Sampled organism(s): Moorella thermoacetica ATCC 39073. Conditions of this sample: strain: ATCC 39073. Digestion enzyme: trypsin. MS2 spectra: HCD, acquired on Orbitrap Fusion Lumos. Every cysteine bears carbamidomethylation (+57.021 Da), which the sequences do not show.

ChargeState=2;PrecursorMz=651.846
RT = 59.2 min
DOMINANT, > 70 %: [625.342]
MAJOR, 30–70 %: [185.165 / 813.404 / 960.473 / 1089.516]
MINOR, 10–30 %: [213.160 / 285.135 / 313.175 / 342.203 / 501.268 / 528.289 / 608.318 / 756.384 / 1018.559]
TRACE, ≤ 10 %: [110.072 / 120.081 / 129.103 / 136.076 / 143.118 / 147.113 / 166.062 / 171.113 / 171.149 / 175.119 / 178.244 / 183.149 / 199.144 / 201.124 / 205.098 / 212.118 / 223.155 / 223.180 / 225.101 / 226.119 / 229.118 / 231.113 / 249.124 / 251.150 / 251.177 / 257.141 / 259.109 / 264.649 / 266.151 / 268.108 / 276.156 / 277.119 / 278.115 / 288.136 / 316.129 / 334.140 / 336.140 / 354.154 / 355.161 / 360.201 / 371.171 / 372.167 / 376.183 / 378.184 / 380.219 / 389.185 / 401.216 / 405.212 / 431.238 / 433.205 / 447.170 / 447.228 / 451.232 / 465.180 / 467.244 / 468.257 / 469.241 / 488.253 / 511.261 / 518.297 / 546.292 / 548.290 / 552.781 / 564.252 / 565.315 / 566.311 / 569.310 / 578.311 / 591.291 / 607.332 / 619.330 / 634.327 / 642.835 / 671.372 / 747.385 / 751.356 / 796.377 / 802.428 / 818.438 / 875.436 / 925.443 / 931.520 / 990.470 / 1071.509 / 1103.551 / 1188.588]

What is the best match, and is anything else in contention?
FHSIFGLPQEK (firm)

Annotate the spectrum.
y4 at 501.27 | b2 at 285.14 | y9 at 1018.56 | y7 at 818.44 | immonium H at 110.07 | a2 at 257.14 | b3 at 372.17 | y7-17^2+ at 401.22 | y1-18 at 129.10 | y8 at 931.52 | immonium F at 120.08 | b7 at 802.43 | y6 at 671.37 | y10-18^2+ at 569.31 | b3-18 at 354.15 | y10^2+ at 578.31 | precursor-18^2+ at 642.84 | y1 at 147.11 | y2 at 276.16 | b4-18 at 467.24
Probably mixed in: IVEFGMPPAGQR, charge 2, m/z 651.34; its peaks: y1 at 175.12 | b2 at 213.16 | b3 at 342.20 | y3 at 360.20 | y4 at 431.24 | y5 at 528.29 | b5 at 546.29 | y6 at 625.34 | y7 at 756.38 | y8 at 813.40 | y9 at 960.47 | y10 at 1089.52 | y11 at 1188.59